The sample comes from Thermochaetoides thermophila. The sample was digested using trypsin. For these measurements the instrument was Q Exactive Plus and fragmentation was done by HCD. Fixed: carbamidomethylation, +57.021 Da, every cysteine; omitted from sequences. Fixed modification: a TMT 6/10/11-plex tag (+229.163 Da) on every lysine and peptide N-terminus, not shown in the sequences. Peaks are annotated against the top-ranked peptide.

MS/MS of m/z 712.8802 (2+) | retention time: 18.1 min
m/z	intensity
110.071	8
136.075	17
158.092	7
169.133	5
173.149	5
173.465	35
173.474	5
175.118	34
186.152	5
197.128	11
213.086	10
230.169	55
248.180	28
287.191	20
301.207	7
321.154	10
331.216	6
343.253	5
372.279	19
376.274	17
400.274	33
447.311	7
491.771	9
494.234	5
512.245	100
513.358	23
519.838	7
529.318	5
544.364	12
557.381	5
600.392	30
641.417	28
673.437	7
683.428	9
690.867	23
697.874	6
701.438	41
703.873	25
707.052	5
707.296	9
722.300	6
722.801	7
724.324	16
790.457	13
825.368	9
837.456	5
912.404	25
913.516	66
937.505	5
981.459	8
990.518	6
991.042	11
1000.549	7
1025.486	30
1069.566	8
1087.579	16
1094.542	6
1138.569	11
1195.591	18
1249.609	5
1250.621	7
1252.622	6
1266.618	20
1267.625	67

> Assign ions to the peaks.
136.075: immonium Y, 158.092: y1-NH3, 175.118: y1, 213.086: int(PD), 230.169: tag ion, 287.191: b1, 321.154: y2-NH3, 372.279: a2, 400.274: b2, 494.234: y4-H2O, 512.245: y4, 513.358: b3, 600.392: b4, 683.428: b5-H2O, 701.438: b5, 703.873: prec-H2O++, 707.296: y6-NH3, 724.324: y6, 825.368: y7, 912.404: y8, 913.516: b7, 1000.549: b8, 1025.486: y9, 1069.566: b9-H2O, 1087.579: b9, 1138.569: y10

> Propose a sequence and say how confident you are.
{"GILSTPDSSYR": "99%"}

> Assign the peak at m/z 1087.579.
The ion b9 accounts for m/z 1087.579: the first 9 residues (GILSTPDSS), charge 1+.